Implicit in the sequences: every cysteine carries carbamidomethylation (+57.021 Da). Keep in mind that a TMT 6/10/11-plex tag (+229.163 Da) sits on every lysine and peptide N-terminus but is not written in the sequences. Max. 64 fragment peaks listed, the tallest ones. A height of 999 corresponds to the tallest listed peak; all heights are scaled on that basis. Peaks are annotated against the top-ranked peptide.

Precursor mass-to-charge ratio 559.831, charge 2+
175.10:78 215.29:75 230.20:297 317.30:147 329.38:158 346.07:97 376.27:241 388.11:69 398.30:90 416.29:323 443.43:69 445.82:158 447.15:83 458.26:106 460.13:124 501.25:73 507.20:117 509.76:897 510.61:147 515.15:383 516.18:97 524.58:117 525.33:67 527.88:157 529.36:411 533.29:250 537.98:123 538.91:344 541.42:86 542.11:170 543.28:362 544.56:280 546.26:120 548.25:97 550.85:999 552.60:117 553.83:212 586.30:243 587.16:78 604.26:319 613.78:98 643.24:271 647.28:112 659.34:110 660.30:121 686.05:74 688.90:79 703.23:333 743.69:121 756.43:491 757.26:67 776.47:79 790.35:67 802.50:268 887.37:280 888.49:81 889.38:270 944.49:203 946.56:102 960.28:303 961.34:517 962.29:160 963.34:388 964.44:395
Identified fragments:
175.10 y1 +R
533.29 y5
604.26 y6 +A
703.23 y7 +V
802.50 y8 +V
317.30 b1 +S
416.29 b2 +V
515.15 b3 +V
586.30 b4 +A
643.24 b5 +G
756.43 b6 +L
887.37 b7 +M
944.49 b8 +G
346.07 y3-NH3
398.30 b2-H2O
388.11 a2
550.85 precursor-H2O^2
516.18 b3 iso1
757.26 b6 iso1
888.49 b7 iso1
Assignment: SVVAGLMGR
How sure: 99%
Modifications: only the fixed ones; Elemental formula: C45[13C]4H88N13[15N]O13S; Share of listed intensity explained: 38%; Backbone bonds with an ion: 8 of 8; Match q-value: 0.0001; Order taken from the database: none

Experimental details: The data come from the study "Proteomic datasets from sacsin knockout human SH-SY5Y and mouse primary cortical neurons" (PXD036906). The sample originates from Mus musculus. The digestion used trypsin. Precursor fragmentation: CID. Fragment masses are of low resolution, good to about 0.5 m/z.